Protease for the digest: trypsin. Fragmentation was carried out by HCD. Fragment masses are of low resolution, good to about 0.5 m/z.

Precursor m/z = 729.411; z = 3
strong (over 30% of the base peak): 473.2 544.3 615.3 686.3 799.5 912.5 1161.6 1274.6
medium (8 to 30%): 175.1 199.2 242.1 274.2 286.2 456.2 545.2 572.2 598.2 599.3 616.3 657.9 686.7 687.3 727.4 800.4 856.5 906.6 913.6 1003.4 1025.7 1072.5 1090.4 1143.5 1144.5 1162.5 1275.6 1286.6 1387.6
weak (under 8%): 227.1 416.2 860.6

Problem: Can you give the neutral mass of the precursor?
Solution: Multiplying (m/z − 1.00728) by 3 gives a neutral mass of 2185.211 Da.

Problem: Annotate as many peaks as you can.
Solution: 175.1 y1, 416.2 y3, 473.2 y4, 544.3 y5, 615.3 y6, 686.3 y7, 799.5 y8, 912.5 y9, 1025.7 y10, 242.1 b2, 599.3 b5, 727.4 b6, 856.5 b7, 1003.4 b8, 1090.4 b9, 1161.6 b10, 1274.6 b11, 1387.6 b12, 286.2 y2-NH3, 456.2 y4-NH3, 598.2 y6-NH3, 906.6 y17-H2O++, 1072.5 b9-H2O, 1143.5 b10-H2O, 545.2 y5 isotope, 616.3 y6 isotope, 800.4 y8 isotope, 913.6 y9 isotope, 1144.5 b10-H2O isotope, 1162.5 b10 isotope, 1275.6 b11 isotope

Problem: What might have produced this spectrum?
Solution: KLDELQEFSAIILAAAGLQR (0.99)

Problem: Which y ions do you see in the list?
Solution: y1, y3, y4, y5, y6, y7, y8, y9 and y10.

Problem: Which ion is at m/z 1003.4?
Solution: Assignment for m/z 1003.4: b8, i.e. the first 8 residues (KLDELQEF), charge 1+.

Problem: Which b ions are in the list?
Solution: b2, b5, b6, b7, b8, b9, b10, b11 and b12.